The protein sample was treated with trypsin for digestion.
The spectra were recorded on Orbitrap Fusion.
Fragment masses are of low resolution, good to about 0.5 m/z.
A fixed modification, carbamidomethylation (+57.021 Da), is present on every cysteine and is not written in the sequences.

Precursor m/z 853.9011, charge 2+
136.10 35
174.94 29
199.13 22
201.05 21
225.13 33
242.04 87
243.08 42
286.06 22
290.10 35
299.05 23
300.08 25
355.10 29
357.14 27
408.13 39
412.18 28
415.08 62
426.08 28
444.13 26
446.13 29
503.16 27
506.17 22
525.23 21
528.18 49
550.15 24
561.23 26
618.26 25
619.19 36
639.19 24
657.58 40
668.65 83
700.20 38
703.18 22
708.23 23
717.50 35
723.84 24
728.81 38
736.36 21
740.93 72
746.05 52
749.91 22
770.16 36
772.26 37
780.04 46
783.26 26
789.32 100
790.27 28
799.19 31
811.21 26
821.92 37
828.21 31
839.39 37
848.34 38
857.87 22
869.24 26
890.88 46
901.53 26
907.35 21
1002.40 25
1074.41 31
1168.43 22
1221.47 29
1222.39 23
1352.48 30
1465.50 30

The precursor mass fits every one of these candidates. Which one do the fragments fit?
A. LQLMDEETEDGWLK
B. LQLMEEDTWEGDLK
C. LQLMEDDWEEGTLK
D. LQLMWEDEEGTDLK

LQLMDEETEDGWLK, candidate A. Ion types: b and y; matched: 9 for A, 7 for B, 5 for C and 5 for D.

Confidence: almost certain, 99%
Fragment matches:
ion	m/z
b2	242.04
y7	848.34
b2-NH3	225.13
y12	1465.50
y11	1352.48
y10	1221.47
b3	355.10
y3	446.13
y4	503.16
y5	618.26
y10 isotope	1222.39